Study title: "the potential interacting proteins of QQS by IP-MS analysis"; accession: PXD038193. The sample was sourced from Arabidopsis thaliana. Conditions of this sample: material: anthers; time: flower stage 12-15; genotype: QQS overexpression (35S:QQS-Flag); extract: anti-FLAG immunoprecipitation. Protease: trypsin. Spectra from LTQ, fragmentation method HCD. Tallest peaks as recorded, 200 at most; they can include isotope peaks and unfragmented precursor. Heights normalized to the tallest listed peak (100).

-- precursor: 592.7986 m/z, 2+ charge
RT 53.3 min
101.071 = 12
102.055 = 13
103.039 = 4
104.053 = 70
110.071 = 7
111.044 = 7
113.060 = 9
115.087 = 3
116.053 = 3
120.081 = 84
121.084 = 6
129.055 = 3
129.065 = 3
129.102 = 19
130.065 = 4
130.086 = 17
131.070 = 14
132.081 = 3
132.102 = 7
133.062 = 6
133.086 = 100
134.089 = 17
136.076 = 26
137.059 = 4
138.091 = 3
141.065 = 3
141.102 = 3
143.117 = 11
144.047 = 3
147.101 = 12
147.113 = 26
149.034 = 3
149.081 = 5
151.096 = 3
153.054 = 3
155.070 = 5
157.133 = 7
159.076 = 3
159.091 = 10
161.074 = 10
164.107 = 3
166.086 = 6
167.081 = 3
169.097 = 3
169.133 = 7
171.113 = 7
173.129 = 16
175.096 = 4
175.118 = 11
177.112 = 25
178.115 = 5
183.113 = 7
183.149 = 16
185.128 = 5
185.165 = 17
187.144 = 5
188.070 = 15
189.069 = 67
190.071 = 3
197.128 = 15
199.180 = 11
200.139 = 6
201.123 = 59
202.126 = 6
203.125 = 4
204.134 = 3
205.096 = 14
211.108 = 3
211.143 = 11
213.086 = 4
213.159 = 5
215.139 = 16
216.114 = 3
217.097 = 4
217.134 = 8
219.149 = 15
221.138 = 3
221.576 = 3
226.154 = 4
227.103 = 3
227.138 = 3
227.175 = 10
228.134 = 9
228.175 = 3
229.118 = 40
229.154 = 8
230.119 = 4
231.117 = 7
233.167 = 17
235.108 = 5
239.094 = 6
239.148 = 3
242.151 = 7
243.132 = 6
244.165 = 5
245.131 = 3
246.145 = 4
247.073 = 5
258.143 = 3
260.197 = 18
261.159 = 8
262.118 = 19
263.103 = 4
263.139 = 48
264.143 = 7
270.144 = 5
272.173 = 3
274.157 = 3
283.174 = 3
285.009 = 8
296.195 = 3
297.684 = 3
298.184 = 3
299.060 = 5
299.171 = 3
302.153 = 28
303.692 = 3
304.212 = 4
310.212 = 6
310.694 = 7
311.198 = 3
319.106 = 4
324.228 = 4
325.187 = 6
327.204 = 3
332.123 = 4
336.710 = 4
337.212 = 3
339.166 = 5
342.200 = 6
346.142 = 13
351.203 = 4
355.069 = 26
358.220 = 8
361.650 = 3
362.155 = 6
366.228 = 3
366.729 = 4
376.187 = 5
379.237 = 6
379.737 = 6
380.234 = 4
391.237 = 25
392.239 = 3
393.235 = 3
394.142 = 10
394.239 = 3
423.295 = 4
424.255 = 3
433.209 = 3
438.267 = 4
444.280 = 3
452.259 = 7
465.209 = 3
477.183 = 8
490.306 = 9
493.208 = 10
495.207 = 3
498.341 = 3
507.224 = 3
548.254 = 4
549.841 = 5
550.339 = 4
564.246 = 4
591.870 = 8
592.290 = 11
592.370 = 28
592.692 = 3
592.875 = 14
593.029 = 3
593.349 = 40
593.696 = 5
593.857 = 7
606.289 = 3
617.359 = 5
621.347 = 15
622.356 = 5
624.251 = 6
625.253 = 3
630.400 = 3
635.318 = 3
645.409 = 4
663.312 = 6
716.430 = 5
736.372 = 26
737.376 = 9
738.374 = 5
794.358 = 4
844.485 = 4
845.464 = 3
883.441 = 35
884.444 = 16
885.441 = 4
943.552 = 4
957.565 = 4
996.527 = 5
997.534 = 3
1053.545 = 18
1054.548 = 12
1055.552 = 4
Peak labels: immonium M at 104.053 | immonium F at 120.081 | immonium F M+1 at 121.084 | y1-H2O at 129.102 | y1-NH3 at 130.086 | y1 at 147.113 | a2 at 161.074 | b2 at 189.069 | b2 M+1 at 190.071 | y2 at 260.197 | a3 at 274.157 | b3 at 302.153 | internal DMV at 346.142 | internal MVM at 362.155 | internal LFD at 376.187 | y3 at 391.237 | y3 M+1 at 392.239 | internal FDM at 394.142 | internal GLFD at 433.209 | internal DMVM at 477.183 | y4 at 490.306 | internal FDMV at 493.208 | internal LFDM at 507.224 | b5 at 564.246 | y5 at 621.347 | y5 M+1 at 622.356 | y6 at 736.372 | y6 M+1 at 737.376 | y6 M+2 at 738.374 | b7 at 794.358 | y7 at 883.441 | y7 M+1 at 884.444 | y7 M+2 at 885.441 | y8 at 996.527 | y8 M+1 at 997.534 | y9 at 1053.545 | y9 M+1 at 1054.548 | y9 M+2 at 1055.552
Candidates, best first:
1) MGLFDMVMIK, 99%
Modifications: none
Theoretical neutral mass: 1183.5803 Da
Error: +1.9 ppm
Share of listed intensity explained: 32%
Backbone bonds with an ion: 9 of 9
Precursor neutral mass: 1183.583 Da
Order not fixed by the main ion series: none